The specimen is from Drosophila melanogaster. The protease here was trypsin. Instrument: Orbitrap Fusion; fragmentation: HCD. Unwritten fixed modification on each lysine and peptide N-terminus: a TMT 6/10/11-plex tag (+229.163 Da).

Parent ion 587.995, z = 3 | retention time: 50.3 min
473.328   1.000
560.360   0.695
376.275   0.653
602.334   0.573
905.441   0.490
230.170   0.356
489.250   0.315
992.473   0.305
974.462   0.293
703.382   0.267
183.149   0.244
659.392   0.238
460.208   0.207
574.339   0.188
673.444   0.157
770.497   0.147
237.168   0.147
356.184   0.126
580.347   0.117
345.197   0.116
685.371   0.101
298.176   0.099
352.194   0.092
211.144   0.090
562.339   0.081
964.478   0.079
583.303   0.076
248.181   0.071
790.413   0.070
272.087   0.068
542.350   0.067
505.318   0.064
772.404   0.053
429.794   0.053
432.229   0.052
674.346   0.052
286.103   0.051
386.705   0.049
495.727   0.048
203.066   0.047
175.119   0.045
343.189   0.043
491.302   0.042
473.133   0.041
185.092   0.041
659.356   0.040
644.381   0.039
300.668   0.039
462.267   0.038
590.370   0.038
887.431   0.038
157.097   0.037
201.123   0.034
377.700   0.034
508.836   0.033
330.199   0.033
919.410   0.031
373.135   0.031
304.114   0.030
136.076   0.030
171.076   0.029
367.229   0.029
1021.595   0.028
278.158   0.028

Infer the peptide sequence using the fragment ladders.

The precursor is at m/z 587.995, its charge is 3+, and its neutral mass is 1760.963 Da.

The y series goes from the C-terminus, and its starting value is water plus a proton (19.018):
y1 376.275: +357.257 = K(+229.16)
y2 473.328: +97.053 = P
y3 560.360: +87.032 = S
y4 673.444: +113.084 = L/I
y5 770.497: +97.053 = P
Delta mass, final y ion to intact peptide (MH+): 991.47 = an open gap

b series from the N-terminal end, starting value H+ (1.007):
b1 345.197: +344.190 = D with the terminal +229.16
b2 432.229: +87.032 = S
b3 489.250: +57.021 = G
b4 602.334: +113.084 = L/I
b5 703.382: +101.048 = T
b6 790.413: +87.031 = S
b7 905.441: +115.028 = D
b8 992.473: +87.032 = S

The match is the peptide DSGITSDSPISPK. Its calculated mass is 1760.956 Da. Telling L from I takes more than these masses.

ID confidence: confident
Peak annotations: 157.097 is int SP-28, 183.149 is int PI-28, 185.092 is int SP, 201.123 is int IS, 203.066 is int SD, 211.144 is int PI, 230.170 is whole tag, 237.168 is y2^2, 286.103 is int TSD-18, 298.176 is int SPI, 304.114 is int TSD, 345.197 is b1, 376.275 is y1, 432.229 is b2, 473.328 is y2, 489.250 is b3, 542.350 is y3-18, 560.360 is y3, 574.339 is a4, 602.334 is b4, 673.444 is y4, 685.371 is b5-18, 703.382 is b5, 770.497 is y5, 772.404 is b6-18, 790.413 is b6, 887.431 is b7-18, 905.441 is b7, 964.478 is a8, 974.462 is b8-18, 992.473 is b8